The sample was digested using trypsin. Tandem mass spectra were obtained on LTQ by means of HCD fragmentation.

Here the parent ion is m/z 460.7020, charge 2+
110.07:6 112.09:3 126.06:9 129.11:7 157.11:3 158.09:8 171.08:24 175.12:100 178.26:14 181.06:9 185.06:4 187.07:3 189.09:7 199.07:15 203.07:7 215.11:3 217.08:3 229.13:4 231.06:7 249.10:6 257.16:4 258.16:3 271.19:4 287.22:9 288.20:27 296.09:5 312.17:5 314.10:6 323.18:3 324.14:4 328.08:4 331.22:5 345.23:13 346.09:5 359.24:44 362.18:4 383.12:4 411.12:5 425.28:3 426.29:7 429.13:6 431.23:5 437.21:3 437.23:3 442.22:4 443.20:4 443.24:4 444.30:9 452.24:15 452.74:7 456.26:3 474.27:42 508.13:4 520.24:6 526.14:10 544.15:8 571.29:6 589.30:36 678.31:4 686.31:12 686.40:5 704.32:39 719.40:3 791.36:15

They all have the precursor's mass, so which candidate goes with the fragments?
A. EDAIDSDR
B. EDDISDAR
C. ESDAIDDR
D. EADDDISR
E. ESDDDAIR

E, that is, ESDDDAIR. The matched b and y ions number 2 for A, 2 for B, 5 for C, 2 for D and 8 for E.

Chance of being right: 0.99
Assigned peaks:
mz,ion
175.12,y1
288.20,y2
359.24,y3
474.27,y4
589.30,y5
704.32,y6
791.36,y7
217.08,b2
157.11,y1-H2O
158.09,y1-NH3
456.26,y4-H2O
571.29,y5-H2O
686.31,y6-H2O
199.07,b2-H2O
314.10,b3-H2O
429.13,b4-H2O
544.15,b5-H2O
189.09,a2
185.06,SD-H2O internal
187.07,DA internal
203.07,SD internal
231.06,DD internal
346.09,DDD internal
112.09,imm(R-NH3)